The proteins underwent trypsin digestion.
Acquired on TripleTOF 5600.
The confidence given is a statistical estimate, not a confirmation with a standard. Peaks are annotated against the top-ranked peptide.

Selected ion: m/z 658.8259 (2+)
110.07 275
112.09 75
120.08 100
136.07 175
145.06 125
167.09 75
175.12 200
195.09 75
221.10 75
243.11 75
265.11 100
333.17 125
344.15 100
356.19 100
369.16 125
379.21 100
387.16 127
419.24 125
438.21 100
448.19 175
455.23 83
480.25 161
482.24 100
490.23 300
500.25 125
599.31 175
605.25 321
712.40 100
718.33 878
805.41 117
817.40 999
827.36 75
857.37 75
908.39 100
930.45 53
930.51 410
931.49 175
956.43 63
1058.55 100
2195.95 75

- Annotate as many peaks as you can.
  112.09 (R-NH3 immonium), 145.06 (b2), 175.12 (y1), 369.16 (b4-H2O), 387.16 (b4), 482.24 (b5-H2O), 490.23 (y4), 500.25 (b5), 599.31 (b6), 605.25 (y5), 712.40 (b7), 718.33 (y6), 817.40 (y7), 1058.55 (y9)

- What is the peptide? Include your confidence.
  GSNQLVIDEADR
Probability correct: 99%

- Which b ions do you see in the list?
  b2, b4, b5, b6 and b7.

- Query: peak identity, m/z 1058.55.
  That's y9 at m/z 1058.55, in other words the last 9 residues (QLVIDEADR), charge 1+.

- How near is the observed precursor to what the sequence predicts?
  Calc. m/z 658.8257, error +0.3 ppm.